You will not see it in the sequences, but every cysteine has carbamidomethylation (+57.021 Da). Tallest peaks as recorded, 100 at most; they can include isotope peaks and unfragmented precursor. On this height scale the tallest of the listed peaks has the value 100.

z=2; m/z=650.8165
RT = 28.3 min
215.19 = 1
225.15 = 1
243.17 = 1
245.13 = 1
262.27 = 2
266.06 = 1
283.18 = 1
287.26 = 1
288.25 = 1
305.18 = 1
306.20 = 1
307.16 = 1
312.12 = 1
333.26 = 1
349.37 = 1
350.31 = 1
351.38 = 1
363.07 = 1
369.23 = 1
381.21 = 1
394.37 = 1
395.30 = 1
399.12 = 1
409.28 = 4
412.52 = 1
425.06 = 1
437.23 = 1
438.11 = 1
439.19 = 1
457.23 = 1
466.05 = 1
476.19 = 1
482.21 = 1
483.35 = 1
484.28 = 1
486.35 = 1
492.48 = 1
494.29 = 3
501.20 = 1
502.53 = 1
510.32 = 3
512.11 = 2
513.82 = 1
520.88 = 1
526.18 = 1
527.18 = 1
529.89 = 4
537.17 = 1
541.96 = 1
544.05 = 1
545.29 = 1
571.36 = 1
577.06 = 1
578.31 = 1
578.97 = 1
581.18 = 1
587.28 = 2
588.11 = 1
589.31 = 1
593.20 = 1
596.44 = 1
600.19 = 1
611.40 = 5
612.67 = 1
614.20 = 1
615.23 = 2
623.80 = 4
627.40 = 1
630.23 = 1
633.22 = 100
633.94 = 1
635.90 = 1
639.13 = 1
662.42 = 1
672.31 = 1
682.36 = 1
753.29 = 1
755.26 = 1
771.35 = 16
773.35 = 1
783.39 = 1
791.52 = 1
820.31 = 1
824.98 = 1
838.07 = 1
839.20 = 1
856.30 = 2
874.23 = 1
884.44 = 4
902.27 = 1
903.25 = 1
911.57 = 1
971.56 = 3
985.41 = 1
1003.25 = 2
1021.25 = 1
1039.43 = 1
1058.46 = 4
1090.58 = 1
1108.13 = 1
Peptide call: ELSSLCTTFSR (99%)
PTMs: only the fixed ones; Theoretical neutral mass: 1299.6129 Da; Precursor error: +4.3 ppm; Bonds covered: 7 of 10; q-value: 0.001
Peak annotations: 409.28 y3, 510.32 y4, 529.89 y9^2, 611.40 y5, 771.35 y6, 884.44 y7, 971.56 y8, 1058.46 y9

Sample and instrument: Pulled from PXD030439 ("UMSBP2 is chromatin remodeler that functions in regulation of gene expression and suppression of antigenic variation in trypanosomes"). The sample was obtained from Trypanosoma brucei. The study examines whether the Trypanosoma brucei zinc-finger protein UMSBP2 acts as a chromatin remodeler. Proteins binding UMSBP2 were captured from cell lysate on an affinity column carrying UMSBP2, eluted with high salt, separated by SDS-PAGE, and gel bands were identified by LC-MS/MS. The sample: material: cell lysate; treatment: affinity pull-down with TbUMSBP2 bait; extract: high-salt eluate, SDS-PAGE gel band, tryptic digest. Protease used: trypsin. Instrument: LTQ Orbitrap, CID. MS2 resolution: low (0.5 m/z tolerance).